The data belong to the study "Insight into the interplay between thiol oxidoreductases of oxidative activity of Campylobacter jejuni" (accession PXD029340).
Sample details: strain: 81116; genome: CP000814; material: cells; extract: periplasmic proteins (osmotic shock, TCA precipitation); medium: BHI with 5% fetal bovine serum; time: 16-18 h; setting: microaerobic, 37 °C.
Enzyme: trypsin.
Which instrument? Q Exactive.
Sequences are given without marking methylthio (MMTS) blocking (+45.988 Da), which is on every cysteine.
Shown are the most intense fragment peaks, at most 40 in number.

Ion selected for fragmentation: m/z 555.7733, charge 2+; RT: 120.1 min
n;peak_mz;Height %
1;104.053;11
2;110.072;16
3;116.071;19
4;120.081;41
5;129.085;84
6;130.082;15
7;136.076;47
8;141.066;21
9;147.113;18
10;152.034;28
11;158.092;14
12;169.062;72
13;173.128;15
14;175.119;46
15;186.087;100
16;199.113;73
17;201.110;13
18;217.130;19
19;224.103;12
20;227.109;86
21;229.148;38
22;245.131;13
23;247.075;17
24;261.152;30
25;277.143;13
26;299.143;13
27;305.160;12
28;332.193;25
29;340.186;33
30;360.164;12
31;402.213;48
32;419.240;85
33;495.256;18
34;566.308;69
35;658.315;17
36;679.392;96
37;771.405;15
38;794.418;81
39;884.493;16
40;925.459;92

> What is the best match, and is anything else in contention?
{"GQMDLFPFR": 0.99}

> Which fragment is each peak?
175.12 (y1) | 419.24 (y3) | 566.31 (y4) | 679.39 (y5) | 794.42 (y6) | 925.46 (y7) | 186.09 (b2) | 305.16 (y2-NH3) | 402.21 (y3-NH3) | 169.06 (b2-NH3) | 158.09 (a2) | 245.13 (internal FP) | 247.08 (internal MD) | 104.05 (M immonium) | 120.08 (F immonium)

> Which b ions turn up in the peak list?
b2.

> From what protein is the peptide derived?
Polysaccharide export protein (E0Z27_05885, A0A5T0IGQ2), residues 222 to 230 (shared; other genes: 48).

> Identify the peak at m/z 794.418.
That's y6 at m/z 794.418, in other words the last 6 residues (DLFPFR), charge 1+.